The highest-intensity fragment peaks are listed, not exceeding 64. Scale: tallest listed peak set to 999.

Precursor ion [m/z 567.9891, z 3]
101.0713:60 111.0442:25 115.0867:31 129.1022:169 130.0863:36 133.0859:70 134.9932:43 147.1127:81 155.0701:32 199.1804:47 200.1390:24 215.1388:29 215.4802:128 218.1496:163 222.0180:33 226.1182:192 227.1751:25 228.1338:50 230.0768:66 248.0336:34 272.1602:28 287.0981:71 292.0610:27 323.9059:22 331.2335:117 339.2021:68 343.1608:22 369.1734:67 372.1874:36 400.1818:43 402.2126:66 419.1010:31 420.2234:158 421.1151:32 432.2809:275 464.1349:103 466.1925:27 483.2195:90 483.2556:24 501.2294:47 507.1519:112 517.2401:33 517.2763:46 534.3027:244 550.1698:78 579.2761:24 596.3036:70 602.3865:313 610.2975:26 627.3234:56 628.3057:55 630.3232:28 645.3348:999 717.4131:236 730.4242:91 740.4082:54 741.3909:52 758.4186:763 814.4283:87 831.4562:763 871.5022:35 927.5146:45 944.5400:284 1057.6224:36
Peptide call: KFGSPQIINDGITIAK
Posterior probability: 99%
Other contenders: none close
Chemical formula: C77H128N20O23
Explained intensity: 79%
Bonds covered: 11 of 15
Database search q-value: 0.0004
Protein match: Chaperonin GroEL 1 (groEL1, Q05972)
Species: Synechocystis sp.
Explained peaks: Q immonium 101.0713, y1-H2O 129.1022, y1-NH3 130.0863, y1 147.1127, int. II-CO 199.1804, y2-H2O 200.1390, int. IT 215.1388, y2 218.1496, int. PQ 226.1182, int. II 227.1751, int. IN 228.1338, int. ND 230.0768, int. GIT 272.1602, int. NDG 287.0981, y3 331.2335, int. PQI 339.2021, int. IND 343.1608, int. INDG 400.1818, b4-H2O 402.2126, b4 420.2234, y4 432.2809, b5 517.2763, y6 602.3865, b6-H2O 627.3234, b6-NH3 628.3057, b6 645.3348, y7 717.4131, a7 730.4242, b7-H2O 740.4082, b7-NH3 741.3909, b7 758.4186, y8-NH3 814.4283, y8 831.4562, b8 871.5022, y9-NH3 927.5146, y9 944.5400, y10 1057.6224

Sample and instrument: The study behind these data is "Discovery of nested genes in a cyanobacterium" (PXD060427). This one is from Synechocystis sp. PCC 6803. High-density culture, rhamnose induction 24 h, bead lysis, DDM solubilisation, anti-FLAG M2 co-IP, FLAG peptide elution; Lys-C/trypsin digestion, StageTip cleanup; EASY-nLC 1200 C18 36 min gradient, Q Exactive HF DDA top7 HCD. Experimental condition: strain: PCC 6803 wild type; material: cells; genotype: wild type carrying rhamnose-inducible FLAG-tagged protein plasmid; medium: CD medium, high-density cultivation; time: 24 h after rhamnose induction; extract: anti-FLAG co-immunoprecipitation eluate. Cleaved with trypsin. MS used: Q Exactive HF. The software merged each recognised isotope cluster into one peak at charge 1.